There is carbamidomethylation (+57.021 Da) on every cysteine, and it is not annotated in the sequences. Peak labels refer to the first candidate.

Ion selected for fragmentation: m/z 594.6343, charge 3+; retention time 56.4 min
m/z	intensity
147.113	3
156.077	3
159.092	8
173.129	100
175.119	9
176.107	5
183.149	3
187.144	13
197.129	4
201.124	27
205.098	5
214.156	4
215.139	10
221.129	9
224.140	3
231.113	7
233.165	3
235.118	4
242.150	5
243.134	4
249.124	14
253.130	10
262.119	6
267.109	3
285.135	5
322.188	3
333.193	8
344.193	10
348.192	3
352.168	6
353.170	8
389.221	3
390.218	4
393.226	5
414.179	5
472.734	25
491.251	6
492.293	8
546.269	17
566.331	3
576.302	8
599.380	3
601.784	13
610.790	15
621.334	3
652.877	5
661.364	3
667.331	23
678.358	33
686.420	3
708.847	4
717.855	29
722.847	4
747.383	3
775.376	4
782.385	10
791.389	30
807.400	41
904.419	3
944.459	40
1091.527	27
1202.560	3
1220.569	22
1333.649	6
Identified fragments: a2 at 173.13 | y1 at 175.12 | int. TI-CO at 187.14 | int. TI-H2O at 197.13 | b2 at 201.12 | int. TI at 215.14 | int. FT-CO at 221.13 | int. FT-H2O at 231.11 | int. IE at 243.13 | int. FT at 249.12 | int. HE at 267.11 | int. FH at 285.14 | y2 at 322.19 | b3 at 348.19 | y3 at 393.23 | int. EFH at 414.18 | y8++ at 472.73 | int. FTIE at 491.25 | y4 at 492.29 | y9++ at 546.27 | y10-H2O++ at 601.78 | y10++ at 610.79 | y5 at 621.33 | y11++ at 667.33 | y6 at 678.36 | y12-H2O++ at 708.85 | y12++ at 717.86 | y13-H2O++ at 782.39 | y13++ at 791.39 | y7 at 807.40 | y8 at 944.46 | y9 at 1091.53 | y10-H2O at 1202.56 | y10 at 1220.57 | y11 at 1333.65
Candidates, best first:
1. SLFTIEFHEGEVAFR	99%
Modified residues: none; Calculated mass: 1780.8784 Da; Precursor error: +1.5 ppm; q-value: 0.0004; Neutral mass: 1780.881 Da

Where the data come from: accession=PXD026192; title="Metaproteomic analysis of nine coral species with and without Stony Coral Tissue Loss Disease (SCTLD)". Experimental condition: organism: Meandrina meandrites; material: coral nubbin (tissue with skeleton). Protein digestion was performed with trypsin. The experiment used Orbitrap Fusion Lumos as its mass spectrometer.